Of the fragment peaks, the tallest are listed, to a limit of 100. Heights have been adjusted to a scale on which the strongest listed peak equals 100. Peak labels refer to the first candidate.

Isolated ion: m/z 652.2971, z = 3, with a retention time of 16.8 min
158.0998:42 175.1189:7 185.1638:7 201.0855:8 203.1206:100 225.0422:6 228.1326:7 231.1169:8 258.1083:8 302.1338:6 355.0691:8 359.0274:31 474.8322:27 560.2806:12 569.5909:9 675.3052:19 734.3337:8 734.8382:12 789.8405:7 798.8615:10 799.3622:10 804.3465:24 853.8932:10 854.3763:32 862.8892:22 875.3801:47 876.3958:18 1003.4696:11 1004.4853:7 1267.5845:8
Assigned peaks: y1 +R = 175.1189; y4 +EQQ = 560.2806; y5 +D = 675.3052; y6 +E = 804.3465; y7 +A = 875.3801; y8 +K = 1003.4696; y10 +TY = 1267.5845; y12^2 +AE = 734.3337; y13^2 +E = 798.8615; y14^2 +Q = 862.8892; b2 +MV = 231.1169; y13-H2O^2 = 789.8405; y14-H2O^2 = 853.8932; y14-NH3^2 = 854.3763; a2 = 203.1206; int EA = 201.0855; int VQ = 228.1326; int QE = 258.1083; int AET = 302.1338; y12^2 isotope = 734.8382; y13^2 isotope = 799.3622
Ranking:
1) MVQEAETYKAEDEQQR | 99%
Elemental formula: C80H127N23O32S
Monoisotopic mass: 1953.8738 Da
Error: -2.2 ppm
Intensity explained: 71%
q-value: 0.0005
Measured neutral mass: 1953.869 Da
Residues the ladder does not order: M1-V2, A5-E6, T7-Y8, E13-Q15

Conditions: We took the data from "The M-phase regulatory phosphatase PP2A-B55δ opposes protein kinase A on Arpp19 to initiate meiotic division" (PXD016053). Species of origin: Xenopus laevis. Proteins were cut into peptides with trypsin. Data were collected on Q Exactive Plus.